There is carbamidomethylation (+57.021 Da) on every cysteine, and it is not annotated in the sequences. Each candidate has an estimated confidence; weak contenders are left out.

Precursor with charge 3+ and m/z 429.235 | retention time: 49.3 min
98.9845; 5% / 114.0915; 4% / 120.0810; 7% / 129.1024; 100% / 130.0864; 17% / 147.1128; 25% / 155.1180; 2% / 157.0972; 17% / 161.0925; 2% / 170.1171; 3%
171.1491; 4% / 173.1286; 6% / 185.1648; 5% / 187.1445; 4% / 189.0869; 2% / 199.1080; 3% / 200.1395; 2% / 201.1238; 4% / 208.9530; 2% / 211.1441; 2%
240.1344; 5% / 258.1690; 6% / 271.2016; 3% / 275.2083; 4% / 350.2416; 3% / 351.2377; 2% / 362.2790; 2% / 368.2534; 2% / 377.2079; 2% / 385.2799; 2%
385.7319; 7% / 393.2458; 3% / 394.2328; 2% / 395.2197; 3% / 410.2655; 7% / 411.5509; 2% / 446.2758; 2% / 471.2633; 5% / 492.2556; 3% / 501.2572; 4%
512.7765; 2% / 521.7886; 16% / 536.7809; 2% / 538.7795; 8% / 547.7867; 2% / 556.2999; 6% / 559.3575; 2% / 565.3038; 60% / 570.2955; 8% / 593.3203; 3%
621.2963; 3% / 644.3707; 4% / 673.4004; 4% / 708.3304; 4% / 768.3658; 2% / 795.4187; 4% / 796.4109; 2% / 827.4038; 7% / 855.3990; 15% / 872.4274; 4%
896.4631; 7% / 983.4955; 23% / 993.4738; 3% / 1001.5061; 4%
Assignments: 147.1128 y1 +K, 275.2083 y2 +K, 471.2633 y7^2, 521.7886 y8^2 +T, 565.3038 y9^2 +S, 377.2079 y9^3, 157.0972 b1 +[+43.0058]-L, 570.2955 b9^2, 130.0864 y1-NH3, 556.2999 y9-H2O^2, 993.4738 b8-H2O, 129.1024 a1, 161.0925 int(ST-CO), 189.0869 int(ST), 492.2556 int(STFR), 120.0810 immonium F
Top candidate: [+43.0058]-LSTFRESFKK
Certainty: very high, 99%
Mods: carbamylation on the N-terminus; Source protein: Nuclear autoantigen Sp-100 (SP100, P23497); Position in protein: 388-397; Species: Homo sapiens

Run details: This sample is of Homo sapiens origin. Conditions of this sample: strain: U2OS; treatment: hydroxyurea; time: 24 h; extract: His10-SUMO-2 conjugate purification (denaturing). Proteins were cut into peptides with trypsin. Method used for fragmentation: HCD.